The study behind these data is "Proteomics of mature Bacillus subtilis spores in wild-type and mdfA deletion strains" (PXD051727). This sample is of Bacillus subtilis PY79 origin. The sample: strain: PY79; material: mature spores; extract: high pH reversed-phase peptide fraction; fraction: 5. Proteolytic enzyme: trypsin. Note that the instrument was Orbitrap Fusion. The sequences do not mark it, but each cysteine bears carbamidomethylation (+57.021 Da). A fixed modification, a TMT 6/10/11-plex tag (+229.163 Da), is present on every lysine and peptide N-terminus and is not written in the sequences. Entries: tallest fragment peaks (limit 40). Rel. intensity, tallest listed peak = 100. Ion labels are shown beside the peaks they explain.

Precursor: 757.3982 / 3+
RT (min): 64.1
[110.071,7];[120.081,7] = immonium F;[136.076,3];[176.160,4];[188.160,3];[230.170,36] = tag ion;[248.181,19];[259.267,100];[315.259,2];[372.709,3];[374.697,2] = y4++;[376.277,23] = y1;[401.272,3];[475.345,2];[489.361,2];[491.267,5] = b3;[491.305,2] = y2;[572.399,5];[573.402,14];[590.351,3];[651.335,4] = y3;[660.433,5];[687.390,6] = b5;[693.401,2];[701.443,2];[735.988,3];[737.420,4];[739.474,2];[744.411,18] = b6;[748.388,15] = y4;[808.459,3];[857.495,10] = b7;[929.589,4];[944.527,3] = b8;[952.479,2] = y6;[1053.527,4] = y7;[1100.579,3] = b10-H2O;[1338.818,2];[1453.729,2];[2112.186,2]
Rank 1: SSSPVGLSSSVTGFPCDK (high)
Theoretical neutral mass: 2269.1666 Da; Precursor mass error: +2.7 ppm; Explained intensity: 41%; Bonds covered: 11 of 17; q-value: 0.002; From protein: Extracellular metalloprotease (mpr, P39790); Measured neutral mass: 2269.173 Da; Termini: one end was not made by the enzyme